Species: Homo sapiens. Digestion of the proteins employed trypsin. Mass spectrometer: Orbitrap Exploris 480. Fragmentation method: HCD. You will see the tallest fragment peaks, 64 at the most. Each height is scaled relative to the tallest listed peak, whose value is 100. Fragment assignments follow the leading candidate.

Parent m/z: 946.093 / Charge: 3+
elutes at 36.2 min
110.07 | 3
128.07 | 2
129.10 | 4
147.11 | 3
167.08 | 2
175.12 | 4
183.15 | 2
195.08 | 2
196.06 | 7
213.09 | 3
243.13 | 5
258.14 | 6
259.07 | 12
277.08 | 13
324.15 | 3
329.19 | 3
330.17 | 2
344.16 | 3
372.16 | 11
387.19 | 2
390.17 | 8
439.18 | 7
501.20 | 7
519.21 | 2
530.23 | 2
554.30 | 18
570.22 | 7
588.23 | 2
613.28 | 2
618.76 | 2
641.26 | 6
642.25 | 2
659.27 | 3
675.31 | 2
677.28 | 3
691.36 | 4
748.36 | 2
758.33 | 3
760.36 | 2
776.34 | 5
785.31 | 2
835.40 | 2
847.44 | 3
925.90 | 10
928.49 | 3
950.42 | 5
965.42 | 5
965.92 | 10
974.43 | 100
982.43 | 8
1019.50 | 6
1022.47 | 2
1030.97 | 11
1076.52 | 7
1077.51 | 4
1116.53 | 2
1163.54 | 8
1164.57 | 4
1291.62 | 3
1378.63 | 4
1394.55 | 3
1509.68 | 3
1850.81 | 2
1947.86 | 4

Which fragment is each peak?
175.12 y1, 329.19 y3, 554.30 y5, 691.36 y6, 835.40 y8, 1019.50 y10, 1076.52 y11, 1163.54 y12, 1291.62 y13, 1378.63 y14, 1509.68 y15, 1850.81 y18, 925.90 y18++, 1947.86 y19, 974.43 y19++, 1030.97 y20++, 277.08 b2, 390.17 b3, 519.21 b4, 677.28 b6, 776.34 b7, 965.42 y19-H2O++, 965.92 y19-NH3++, 1022.47 y20-NH3++, 213.09 b2-CH4SO, 259.07 b2-H2O, 372.16 b3-H2O, 501.20 b4-H2O, 588.23 b5-H2O, 613.28 b6-CH4SO, 659.27 b6-H2O, 758.33 b7-H2O, 243.13 internal LE, 258.14 internal SAV, 324.15 internal PPE, 330.17 internal LES, 387.19 internal ESAV, 439.18 internal PPED, 570.22 internal PPEDM, 110.07 immonium H

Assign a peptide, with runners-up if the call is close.
EM(ox)LESAVLPPEDMSQSGPSGSHPQGPR (very high)

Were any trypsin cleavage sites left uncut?
Count: 0.

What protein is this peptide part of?
Ribosomal RNA processing protein 1 homolog B (RRP1B, Q14684), residues 485 to 511.

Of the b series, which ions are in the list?
b2, b3, b4, b6 and b7.